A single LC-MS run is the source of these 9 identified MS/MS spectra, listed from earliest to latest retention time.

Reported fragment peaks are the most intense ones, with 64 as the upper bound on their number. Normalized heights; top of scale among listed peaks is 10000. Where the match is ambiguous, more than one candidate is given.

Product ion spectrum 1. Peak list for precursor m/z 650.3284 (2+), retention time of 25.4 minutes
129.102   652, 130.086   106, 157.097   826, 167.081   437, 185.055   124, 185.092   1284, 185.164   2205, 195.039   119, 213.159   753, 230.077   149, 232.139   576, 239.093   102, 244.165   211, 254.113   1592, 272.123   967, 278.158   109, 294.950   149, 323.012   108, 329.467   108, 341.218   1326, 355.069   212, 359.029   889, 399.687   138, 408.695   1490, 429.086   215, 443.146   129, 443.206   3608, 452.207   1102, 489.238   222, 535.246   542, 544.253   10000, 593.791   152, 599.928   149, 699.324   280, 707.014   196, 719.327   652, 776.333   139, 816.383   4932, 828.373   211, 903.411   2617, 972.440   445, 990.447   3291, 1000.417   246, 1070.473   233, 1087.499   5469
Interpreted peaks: y(2) +GR 232.139, y(4) +QE 489.238, y(6) +TE 719.327, y(7) +P 816.383, y(7)++ 408.695, y(8) +S 903.411, y(8)++ 452.207, y(9) +S 990.447, y(10) +P 1087.499, y(10)++ 544.253, y(11)++ +V 593.791, b(2) +IV 213.159, y(7)-H2O++ 399.687, y(8)-H2O++ 443.206, y(9)-H2O 972.440, y(10)-NH3 1070.473, y(10)-H2O++ 535.246, a(2) 185.164, int PS-CO 157.097, int PS-H2O 167.081, int PS 185.092, int PSS-H2O 254.113, int PSS 272.123
Candidates, best first:
- IVPSSPTEQEGR, very high, 99%

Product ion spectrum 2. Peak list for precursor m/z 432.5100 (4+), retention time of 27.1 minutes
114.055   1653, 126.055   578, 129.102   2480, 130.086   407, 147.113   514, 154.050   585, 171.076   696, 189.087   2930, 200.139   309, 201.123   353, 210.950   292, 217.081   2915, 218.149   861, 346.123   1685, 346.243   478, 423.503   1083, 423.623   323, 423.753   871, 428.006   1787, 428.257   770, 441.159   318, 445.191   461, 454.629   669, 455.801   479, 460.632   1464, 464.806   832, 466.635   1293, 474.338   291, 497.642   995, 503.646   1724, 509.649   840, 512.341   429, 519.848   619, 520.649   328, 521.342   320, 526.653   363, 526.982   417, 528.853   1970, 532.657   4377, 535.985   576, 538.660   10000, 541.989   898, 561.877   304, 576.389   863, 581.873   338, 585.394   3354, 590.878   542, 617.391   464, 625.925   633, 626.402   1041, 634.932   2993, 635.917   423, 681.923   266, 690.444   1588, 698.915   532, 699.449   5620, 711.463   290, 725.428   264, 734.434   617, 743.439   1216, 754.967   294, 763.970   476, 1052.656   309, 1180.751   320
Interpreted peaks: y(1) +K 147.113, y(2) +A 218.149, y(3) +K 346.243, y(4) +K 474.338, y(8)++ 464.806, y(9)++ +K 528.853, y(10)++ +L 585.394, y(11)++ +V 634.932, y(11)+++ 423.623, y(12)++ +E 699.449, y(12)+++ 466.635, y(13)++ +E 763.970, y(13)+++ 509.649, y(14)+++ +S 538.660, b(1) +(+42.01)-A 114.055, y(1)-H2O 129.102, y(1)-NH3 130.086, y(2)-H2O 200.139, y(2)-NH3 201.123, y(12)-H2O++ 690.444, y(13)-H2O++ 754.967, b(4)-H2O 441.159, prec-H2O++++ 428.006, prec-NH3++++ 428.257, int SE-CO 189.087, int SE 217.081, int SEE 346.123, int SEEV 445.191
Candidates, best first:
- (+42.01)-ASEEVLKNRAIKKAK, very high, 99%

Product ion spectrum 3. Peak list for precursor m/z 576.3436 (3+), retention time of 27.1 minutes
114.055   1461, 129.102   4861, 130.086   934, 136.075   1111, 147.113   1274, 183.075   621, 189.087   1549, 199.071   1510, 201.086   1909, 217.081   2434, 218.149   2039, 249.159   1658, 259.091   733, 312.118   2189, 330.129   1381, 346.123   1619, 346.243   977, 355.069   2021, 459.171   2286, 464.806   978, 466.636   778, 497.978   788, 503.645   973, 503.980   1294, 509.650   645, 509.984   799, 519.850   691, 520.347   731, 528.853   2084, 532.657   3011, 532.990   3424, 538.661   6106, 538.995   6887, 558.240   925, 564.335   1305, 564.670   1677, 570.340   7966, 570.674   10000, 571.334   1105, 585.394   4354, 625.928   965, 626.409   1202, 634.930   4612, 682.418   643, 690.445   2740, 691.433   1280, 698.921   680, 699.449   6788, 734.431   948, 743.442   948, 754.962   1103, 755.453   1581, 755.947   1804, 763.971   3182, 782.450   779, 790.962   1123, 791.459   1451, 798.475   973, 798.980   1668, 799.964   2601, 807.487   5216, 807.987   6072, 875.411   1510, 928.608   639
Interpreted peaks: y(1) +K 147.113, y(2) +A 218.149, y(3) +K 346.243, y(8) 928.608, y(8)++ 464.806, y(9)++ +K 528.853, y(10)++ +L 585.394, y(11)++ +V 634.930, y(12)++ +E 699.449, y(12)+++ 466.636, y(13)++ +E 763.971, y(13)+++ 509.650, y(14)++ +S 807.487, y(14)+++ 538.661, b(1) +(+42.01)-A 114.055, b(2) +S 201.086, b(3) +E 330.129, b(4) +E 459.171, b(5) +V 558.240, b(14)++ 790.962, y(1)-H2O 129.102, y(1)-NH3 130.086, y(11)-NH3++ 626.409, y(12)-H2O++ 690.445, y(13)-H2O++ 754.962, y(14)-H2O++ 798.475, y(14)-NH3++ 798.980, b(2)-H2O 183.075, b(3)-H2O 312.118, b(14)-NH3++ 782.450, prec-H2O+++ 570.340, int SE-CO 189.087, int SE-H2O 199.071, int SE 217.081, int EE 259.091, int SEE 346.123, y(13)+++ isotope 509.984, y(14)+++ isotope 538.995, prec-H2O+++ isotope 570.674, b(14)++ isotope 791.459, y(14)++ isotope 807.987
Candidates, best first:
- (+42.01)-ASEEVLKNRAIKKAK, very high, 99%

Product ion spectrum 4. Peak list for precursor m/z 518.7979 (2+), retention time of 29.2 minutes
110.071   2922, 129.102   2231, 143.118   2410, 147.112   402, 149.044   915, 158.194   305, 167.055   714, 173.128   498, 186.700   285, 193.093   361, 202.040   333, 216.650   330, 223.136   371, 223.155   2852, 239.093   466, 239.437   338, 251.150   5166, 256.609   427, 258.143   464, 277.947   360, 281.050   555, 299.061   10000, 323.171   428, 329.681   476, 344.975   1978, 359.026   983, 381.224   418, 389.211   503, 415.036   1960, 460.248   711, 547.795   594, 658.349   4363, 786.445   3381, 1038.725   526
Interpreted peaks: y(1) +K 147.112, y(3) +NQ 389.211, y(4) +A 460.248, y(6) +PT 658.349, y(6)++ 329.681, y(7) +K 786.445, b(2) +HL 251.150, y(1)-H2O 129.102, y(2)-NH3 258.143, a(2) 223.155, immonium H 110.071
Candidates, best first:
- HLKPTANQK, very high, 99%

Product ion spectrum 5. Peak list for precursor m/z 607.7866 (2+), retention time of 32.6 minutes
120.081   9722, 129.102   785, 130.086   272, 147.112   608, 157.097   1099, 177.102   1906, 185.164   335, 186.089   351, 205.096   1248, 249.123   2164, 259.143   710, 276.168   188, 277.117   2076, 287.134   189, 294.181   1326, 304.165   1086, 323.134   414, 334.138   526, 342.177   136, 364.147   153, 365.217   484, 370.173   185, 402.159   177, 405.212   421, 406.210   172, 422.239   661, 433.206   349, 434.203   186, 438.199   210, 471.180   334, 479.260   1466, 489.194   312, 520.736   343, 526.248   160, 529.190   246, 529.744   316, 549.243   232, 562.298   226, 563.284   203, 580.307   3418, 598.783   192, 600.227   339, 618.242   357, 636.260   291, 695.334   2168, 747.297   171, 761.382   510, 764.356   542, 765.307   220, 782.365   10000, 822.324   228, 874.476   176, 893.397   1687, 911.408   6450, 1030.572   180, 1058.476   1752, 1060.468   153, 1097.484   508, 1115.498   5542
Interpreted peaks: y(1) +K 147.112, y(2) +F 294.181, y(3) +A 365.217, y(4) +G 422.239, y(5) +G 479.260, y(6) +T 580.307, y(7) +D 695.334, y(8) +S 782.365, y(9) +E 911.408, y(10) +F 1058.476, y(10)++ 529.744, y(11) +G 1115.498, b(2) +VG 157.097, b(3) +F 304.165, b(4) +E 433.206, y(1)-NH3 130.086, y(4)-NH3 405.212, y(6)-H2O 562.298, y(6)-NH3 563.284, y(8)-H2O 764.356, y(9)-H2O 893.397, y(10)-H2O++ 520.736, y(11)-H2O 1097.484, y(11)-H2O++ 549.243, a(2) 129.102, a(3) 276.168, prec-H2O++ 598.783, int GF-CO 177.102, int GF 205.096, int FE-CO 249.123, int FE 277.117, int TGGA 287.134, int GFE 334.138, int FES 364.147, immonium F 120.081
Candidates, best first:
- VGFESDTGGAFK, very high, 99%

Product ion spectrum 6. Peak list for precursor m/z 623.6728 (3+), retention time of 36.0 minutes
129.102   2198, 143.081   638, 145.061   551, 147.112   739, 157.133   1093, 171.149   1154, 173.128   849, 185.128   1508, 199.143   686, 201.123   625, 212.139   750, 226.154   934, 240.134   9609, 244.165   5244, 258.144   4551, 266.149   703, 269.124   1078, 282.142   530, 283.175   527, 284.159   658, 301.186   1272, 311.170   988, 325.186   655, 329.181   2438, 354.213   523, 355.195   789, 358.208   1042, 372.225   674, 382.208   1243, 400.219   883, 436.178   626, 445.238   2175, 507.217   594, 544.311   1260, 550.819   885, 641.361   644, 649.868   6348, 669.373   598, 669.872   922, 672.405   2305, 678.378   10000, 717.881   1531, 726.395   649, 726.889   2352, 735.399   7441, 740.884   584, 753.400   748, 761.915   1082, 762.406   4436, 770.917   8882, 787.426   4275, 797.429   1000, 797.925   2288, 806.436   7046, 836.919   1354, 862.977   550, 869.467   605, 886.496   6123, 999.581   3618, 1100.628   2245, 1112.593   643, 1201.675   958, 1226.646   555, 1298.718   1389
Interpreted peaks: y(1) +K 147.112, y(2) +P 244.165, y(3) +N 358.208, y(4) +S 445.238, y(5) +V 544.311, y(6) +K 672.405, y(7) +D 787.426, y(8) +V 886.496, y(9) +L 999.581, y(10) +T 1100.628, y(10)++ 550.819, y(11) +T 1201.675, y(12) +P 1298.718, y(12)++ 649.868, y(13)++ +G 678.378, y(14)++ +N 735.399, y(15)++ +A 770.917, y(16)++ +A 806.436, y(17)++ +L 862.977, b(2) +GS 145.061, b(3) +L 258.144, b(4) +A 329.181, b(5) +A 400.219, y(1)-H2O 129.102, y(2)-H2O 226.154, y(8)-NH3 869.467, y(13)-H2O++ 669.373, y(13)-NH3++ 669.872, y(14)-H2O++ 726.395, y(14)-NH3++ 726.889, y(15)-H2O++ 761.915, y(15)-NH3++ 762.406, y(16)-H2O++ 797.429, y(16)-NH3++ 797.925, b(3)-H2O 240.134, b(4)-H2O 311.170, b(5)-H2O 382.208, a(4) 301.186, a(5) 372.225, int AA 143.081, int LA-CO 157.133, int SL-CO 173.128, int LA 185.128, int SL 201.123, int NGP 269.124
Candidates, best first:
- GSLAANGPTTLVDKVSNPK, very high, 99%

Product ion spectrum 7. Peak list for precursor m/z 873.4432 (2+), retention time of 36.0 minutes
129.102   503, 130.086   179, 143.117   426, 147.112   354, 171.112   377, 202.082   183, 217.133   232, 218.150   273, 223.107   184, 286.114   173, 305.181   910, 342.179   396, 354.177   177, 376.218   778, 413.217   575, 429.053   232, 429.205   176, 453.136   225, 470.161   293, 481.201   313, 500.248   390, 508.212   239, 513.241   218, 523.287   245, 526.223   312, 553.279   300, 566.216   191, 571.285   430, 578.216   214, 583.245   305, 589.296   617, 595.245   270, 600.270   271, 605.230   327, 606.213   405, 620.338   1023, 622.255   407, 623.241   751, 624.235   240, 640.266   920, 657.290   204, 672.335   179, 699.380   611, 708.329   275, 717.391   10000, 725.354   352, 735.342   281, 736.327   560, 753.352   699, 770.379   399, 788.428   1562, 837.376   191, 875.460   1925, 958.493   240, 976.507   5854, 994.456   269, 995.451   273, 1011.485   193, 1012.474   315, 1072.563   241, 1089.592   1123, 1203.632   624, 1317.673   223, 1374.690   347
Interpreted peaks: y(1) +K 147.112, y(2) +A 218.150, y(3) +S 305.181, y(4) +A 376.218, y(5) +F 523.287, y(6) +P 620.338, y(7) +P 717.391, y(8) +A 788.428, y(9) +S 875.460, y(10) +T 976.507, y(11) +I 1089.592, y(12) +N 1203.632, y(13) +N 1317.673, y(14) +G 1374.690, b(2) +GL 171.112, b(5) +SNG 429.205, b(7) +NN 657.290, b(8) +I 770.379, y(1)-H2O 129.102, y(1)-NH3 130.086, y(7)-H2O 699.380, y(10)-H2O 958.493, y(11)-NH3 1072.563, b(4)-H2O 354.177, b(6)-NH3 526.223, b(7)-NH3 640.266, b(8)-NH3 753.352, b(11)-H2O 1011.485, b(11)-NH3 1012.474, a(2) 143.117, int SN 202.082, int NGN 286.114, int NNI 342.179, int APPF 413.217, int PPFAS 500.248, int PPFASA 571.285
Candidates, best first:
- GLSNGNNITSAPPFASAK, very high, 99%

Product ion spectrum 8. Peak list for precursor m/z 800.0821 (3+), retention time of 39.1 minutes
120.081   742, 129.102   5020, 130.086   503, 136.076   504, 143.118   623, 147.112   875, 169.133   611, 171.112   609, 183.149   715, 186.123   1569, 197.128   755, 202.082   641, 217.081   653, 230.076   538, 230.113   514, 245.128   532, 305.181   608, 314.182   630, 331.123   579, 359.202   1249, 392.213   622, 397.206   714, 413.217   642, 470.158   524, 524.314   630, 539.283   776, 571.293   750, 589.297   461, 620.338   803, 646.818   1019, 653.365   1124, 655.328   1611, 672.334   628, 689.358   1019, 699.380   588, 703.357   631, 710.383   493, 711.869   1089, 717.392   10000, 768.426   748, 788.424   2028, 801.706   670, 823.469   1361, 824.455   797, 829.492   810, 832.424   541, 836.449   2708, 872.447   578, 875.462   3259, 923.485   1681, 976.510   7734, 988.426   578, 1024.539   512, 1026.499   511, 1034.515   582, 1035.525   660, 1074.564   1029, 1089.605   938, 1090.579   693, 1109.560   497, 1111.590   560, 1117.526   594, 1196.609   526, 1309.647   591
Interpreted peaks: y(1) +K 147.112, y(3) +SA 305.181, y(6) +PFA 620.338, y(7) +P 717.392, y(7)++ 359.202, y(8) +A 788.424, y(9) +S 875.462, y(10) +T 976.510, b(4) 314.182, b(6) +PL 524.314, b(7) +E 653.365, b(8) +G 710.383, b(9) +L 823.469, b(11) +SN 1024.539, b(14) +GNN 1309.647, b(14)++ 655.328, b(15)++ +I 711.869, y(1)-H2O 129.102, y(1)-NH3 130.086, y(7)-H2O 699.380, y(21)-NH3++ 1034.515, b(13)-H2O++ 589.297, b(14)-NH3++ 646.818, b(15)-NH3++ 703.357, b(18)-H2O++ 832.424, int GL-CO 143.118, int GL 171.112, int GK 186.123, int SN 202.082, int ASA 230.113, int PF 245.128, int PLEG 397.206, int APPF 413.217, immonium F 120.081
Candidates, best first:
- AGGKPLEGLSNGNNITSAPPFASAK, very high, 99%

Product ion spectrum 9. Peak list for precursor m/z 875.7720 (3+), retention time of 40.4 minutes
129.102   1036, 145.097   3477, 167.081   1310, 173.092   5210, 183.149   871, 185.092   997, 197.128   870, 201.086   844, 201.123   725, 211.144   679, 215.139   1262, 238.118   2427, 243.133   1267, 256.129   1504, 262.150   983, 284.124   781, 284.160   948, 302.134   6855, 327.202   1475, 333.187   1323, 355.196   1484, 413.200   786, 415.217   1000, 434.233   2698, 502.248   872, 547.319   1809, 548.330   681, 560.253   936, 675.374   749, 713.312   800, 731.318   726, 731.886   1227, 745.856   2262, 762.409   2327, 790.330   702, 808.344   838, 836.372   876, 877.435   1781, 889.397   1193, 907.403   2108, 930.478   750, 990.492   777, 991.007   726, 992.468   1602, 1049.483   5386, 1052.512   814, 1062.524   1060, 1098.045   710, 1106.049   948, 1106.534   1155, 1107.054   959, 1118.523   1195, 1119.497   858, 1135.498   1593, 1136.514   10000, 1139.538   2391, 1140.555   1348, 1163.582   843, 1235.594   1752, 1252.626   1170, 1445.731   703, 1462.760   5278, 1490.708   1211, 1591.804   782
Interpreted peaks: y(10) 1052.512, y(11) +S 1139.538, y(12) +I 1252.626, y(14) +PI 1462.760, y(14)++ 731.886, y(15) +E 1591.804, y(19)++ 990.492, y(21)++ +GS 1062.524, y(22)++ +S 1106.049, b(2) +TA 173.092, b(3) +E 302.134, b(4) +L 415.217, b(5) +S 502.248, y(12)-NH3 1235.594, y(14)-NH3 1445.731, b(3)-H2O 284.124, a(2) 145.097
Candidates, best first:
- TAELSGSSSTLEPIISSSAHHVTTVN, high, 90%

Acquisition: In terms of species, the sample is from Homo sapiens. The data were collected using HCD fragmentation.